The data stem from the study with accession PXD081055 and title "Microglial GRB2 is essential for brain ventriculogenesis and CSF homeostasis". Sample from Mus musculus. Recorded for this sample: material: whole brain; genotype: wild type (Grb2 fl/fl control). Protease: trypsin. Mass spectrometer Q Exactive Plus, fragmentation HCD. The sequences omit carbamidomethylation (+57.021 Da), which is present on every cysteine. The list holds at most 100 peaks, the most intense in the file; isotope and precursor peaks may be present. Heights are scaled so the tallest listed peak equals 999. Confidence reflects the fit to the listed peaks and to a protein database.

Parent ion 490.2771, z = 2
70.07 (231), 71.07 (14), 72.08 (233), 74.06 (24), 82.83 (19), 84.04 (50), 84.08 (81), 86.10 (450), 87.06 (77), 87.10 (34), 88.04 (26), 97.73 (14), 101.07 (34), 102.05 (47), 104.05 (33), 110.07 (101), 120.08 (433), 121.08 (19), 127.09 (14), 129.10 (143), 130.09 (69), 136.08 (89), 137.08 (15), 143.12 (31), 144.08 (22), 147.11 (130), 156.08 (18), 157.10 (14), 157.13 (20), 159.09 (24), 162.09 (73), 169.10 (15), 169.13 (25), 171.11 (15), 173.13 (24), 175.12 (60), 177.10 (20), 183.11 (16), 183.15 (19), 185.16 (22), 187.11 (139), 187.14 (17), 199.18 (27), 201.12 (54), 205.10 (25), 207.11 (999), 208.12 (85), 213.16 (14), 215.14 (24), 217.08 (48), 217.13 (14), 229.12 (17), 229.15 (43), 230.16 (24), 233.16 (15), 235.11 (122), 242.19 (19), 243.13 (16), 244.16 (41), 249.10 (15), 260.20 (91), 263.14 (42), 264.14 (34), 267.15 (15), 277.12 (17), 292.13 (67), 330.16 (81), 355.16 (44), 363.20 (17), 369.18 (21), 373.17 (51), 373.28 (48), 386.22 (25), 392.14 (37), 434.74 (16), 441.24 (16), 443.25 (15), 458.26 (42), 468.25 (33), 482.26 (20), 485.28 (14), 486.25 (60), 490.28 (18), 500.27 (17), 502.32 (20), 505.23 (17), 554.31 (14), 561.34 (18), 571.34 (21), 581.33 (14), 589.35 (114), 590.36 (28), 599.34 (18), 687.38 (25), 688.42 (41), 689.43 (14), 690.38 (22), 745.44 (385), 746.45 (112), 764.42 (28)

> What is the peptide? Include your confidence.
- SFGVSELLK: 99%

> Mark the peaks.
[(147.11, "y1"), (260.20, "y2"), (373.28, "y3"), (502.32, "y4"), (589.35, "y5"), (688.42, "y6"), (745.44, "y7"), (235.11, "b2"), (292.13, "b3"), (129.10, "y1-H2O"), (130.09, "y1-NH3"), (242.19, "y2-H2O"), (571.34, "y5-H2O"), (207.11, "a2"), (490.28, "precursor 2+"), (157.10, "internal GV"), (169.10, "internal VS-H2O"), (177.10, "internal FG-CO"), (187.11, "internal VS"), (205.10, "internal FG"), (215.14, "internal EL-CO"), (217.08, "internal SE"), (243.13, "internal EL"), (330.16, "internal SEL"), (373.17, "internal GVSE"), (443.25, "internal SELL"), (72.08, "Imm-V"), (84.04, "Imm-E-H2O"), (84.08, "Imm-K-NH3"), (86.10, "Imm-L/I"), (102.05, "Imm-E"), (120.08, "Imm-F"), (87.10, "Imm-L/I isotope"), (121.08, "Imm-F isotope"), (208.12, "a2 isotope"), (590.36, "y5 isotope"), (689.43, "y6 isotope"), (746.45, "y7 isotope")]

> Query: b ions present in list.
b2 and b3.

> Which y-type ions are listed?
y1, y2, y3, y4, y5, y6 and y7.